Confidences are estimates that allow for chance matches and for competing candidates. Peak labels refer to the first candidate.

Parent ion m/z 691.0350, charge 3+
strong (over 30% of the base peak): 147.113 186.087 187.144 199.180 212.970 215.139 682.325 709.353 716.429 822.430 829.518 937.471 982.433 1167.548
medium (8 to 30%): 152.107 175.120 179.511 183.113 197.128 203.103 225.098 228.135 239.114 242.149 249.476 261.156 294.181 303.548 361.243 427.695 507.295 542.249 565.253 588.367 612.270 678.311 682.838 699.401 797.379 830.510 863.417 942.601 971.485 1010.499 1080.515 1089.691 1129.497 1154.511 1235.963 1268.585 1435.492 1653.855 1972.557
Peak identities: 147.113 [y1 +K] | 361.243 [y3 +TL] | 588.367 [y5 +QV] | 716.429 [y6 +Q] | 829.518 [y7 +I] | 942.601 [y8 +L] | 612.270 [b7] | 982.433 [b11] | 1129.497 [b12 +F] | 699.401 [y6-NH3]
Best match: GPSGQGQGQGQFLIQQVTLK, probability 0.90
Modified residues: none
Error: -1.3 ppm
Intensity explained: 25%
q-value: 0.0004
Species: Bos taurus
Neutral mass: 2070.083 Da

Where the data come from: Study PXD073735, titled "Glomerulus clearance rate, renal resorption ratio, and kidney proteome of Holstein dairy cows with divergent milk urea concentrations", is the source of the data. This one is from Bos taurus. The sample: strain: German Holstein; material: kidney cortex and medulla; medium: total mixed ration, 15% crude protein. Enzyme: trypsin. Recorded on Q Exactive HF.